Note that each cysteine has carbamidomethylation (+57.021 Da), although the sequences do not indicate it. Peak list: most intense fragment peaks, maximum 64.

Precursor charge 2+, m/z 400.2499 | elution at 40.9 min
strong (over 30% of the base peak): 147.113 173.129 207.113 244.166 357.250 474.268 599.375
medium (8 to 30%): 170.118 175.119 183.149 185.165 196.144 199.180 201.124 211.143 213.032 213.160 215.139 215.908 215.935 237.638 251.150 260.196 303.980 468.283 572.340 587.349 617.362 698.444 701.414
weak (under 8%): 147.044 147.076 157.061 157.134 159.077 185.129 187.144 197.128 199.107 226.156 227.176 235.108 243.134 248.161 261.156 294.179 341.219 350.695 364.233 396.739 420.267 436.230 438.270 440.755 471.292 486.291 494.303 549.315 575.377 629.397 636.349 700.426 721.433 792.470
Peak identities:
mz,ion
147.113,y1
173.129,a2
201.124,b2
260.196,y2
357.250,y3
468.283,y4-H2O
486.291,y4
599.375,y5
698.444,y6
Candidate sequences:
- TVIEPLK	near certain
Chemical formula: C37H66N8O11 | Monoisotopic mass: 798.4851 Da | Mass error: +0.2 ppm | Explained intensity: 35% | Bonds covered: 6 of 6 | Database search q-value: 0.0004 | Observed mass: 798.485 Da | Order not shown by the fragments: none

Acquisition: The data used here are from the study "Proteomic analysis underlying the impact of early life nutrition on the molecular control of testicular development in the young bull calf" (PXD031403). The sample was taken from Bos taurus. Conditions of this sample: material: testes parenchyma. The peptides come from proteins digested with trypsin. Instrument used: Q Exactive. Fragmentation used: HCD.